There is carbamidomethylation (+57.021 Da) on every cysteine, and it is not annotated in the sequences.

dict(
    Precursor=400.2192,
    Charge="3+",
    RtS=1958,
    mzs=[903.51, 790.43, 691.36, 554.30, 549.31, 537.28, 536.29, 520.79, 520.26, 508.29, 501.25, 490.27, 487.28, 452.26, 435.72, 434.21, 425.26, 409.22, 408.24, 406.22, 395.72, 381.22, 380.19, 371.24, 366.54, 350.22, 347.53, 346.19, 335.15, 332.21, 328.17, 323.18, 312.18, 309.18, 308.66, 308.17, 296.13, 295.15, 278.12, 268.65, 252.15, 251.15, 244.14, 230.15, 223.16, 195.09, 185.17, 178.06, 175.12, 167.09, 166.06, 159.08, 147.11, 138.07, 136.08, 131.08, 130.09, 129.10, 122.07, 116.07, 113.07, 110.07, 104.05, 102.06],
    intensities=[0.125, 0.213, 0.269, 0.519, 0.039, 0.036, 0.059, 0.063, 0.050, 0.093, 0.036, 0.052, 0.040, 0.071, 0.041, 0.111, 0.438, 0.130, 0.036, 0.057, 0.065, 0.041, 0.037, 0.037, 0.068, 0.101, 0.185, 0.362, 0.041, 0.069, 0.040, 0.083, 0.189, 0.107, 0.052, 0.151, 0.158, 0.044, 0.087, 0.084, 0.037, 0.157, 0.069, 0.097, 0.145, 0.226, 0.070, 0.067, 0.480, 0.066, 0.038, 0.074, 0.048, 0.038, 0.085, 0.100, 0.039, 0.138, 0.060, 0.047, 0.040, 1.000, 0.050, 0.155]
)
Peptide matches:
1. TGHLVHELHR - secure
Formula: C52H83N19O14 | Bonds covered: 9 of 9 | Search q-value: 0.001 | Cleavage: one end was not made by the enzyme | Order taken from the database: none
Assignments: 102.06: imm(E) | 110.07: imm(H) | 131.08: a2 | 159.08: b2 | 167.09: int GH-CO | 175.12: y1 | 195.09: int GH | 223.16: int HL-CO | 251.15: int HL | 268.65: y4-H2O(2+) | 278.12: b3-H2O | 295.15: y2-NH3 | 296.13: b3 | 308.17: int GHL | 312.18: y2 | 323.18: b6(2+) | 346.19: y5(2+) | 347.53: y8(3+) | 350.22: int HLV | 366.54: y9(3+) | 380.19: int HEL | 381.22: a4 | 395.72: y6(2+) | 408.24: y3-NH3 | 409.22: b4 | 425.26: y3 | 452.26: y7(2+) | 487.28: int HLVH | 490.27: b5-H2O | 508.29: b5 | 520.79: y8(2+) | 536.29: y4-H2O | 537.28: y4-NH3 | 549.31: y9(2+) | 554.30: y4 | 691.36: y5 | 790.43: y6 | 903.51: y7

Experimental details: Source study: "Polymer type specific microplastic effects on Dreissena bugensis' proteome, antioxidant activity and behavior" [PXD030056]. Source organism: Dreissena rostriformis bugensis. Conditions of this sample: material: digestive gland. Proteins were digested with trypsin. Instrument: Q Exactive HF-X.